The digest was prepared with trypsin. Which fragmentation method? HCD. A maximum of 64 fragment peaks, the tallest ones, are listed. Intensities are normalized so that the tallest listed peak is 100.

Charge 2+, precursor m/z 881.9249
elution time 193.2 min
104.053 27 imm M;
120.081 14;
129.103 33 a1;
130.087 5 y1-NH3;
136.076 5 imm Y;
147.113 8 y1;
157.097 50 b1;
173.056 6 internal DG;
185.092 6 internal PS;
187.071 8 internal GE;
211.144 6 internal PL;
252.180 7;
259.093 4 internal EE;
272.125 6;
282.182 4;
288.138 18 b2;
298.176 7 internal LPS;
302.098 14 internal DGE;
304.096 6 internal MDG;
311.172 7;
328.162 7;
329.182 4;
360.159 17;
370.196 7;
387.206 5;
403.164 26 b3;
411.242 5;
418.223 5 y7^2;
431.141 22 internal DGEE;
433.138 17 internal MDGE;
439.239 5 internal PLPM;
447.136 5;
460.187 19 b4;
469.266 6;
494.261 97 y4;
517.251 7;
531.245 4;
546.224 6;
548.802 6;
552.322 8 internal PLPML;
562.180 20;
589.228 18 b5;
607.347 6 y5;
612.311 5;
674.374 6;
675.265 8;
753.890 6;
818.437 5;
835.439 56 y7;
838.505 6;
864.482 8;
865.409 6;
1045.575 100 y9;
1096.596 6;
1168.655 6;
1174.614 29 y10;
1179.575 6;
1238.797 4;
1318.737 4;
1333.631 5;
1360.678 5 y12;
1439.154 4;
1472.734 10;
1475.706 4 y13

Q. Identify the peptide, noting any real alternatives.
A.
1) (carb)-LMDGEEPLPMLPSYK 99%

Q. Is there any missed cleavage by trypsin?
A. Count: 0.

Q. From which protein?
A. DNA topoisomerase 2-alpha (TOP2A, P11388), residues 879 to 893.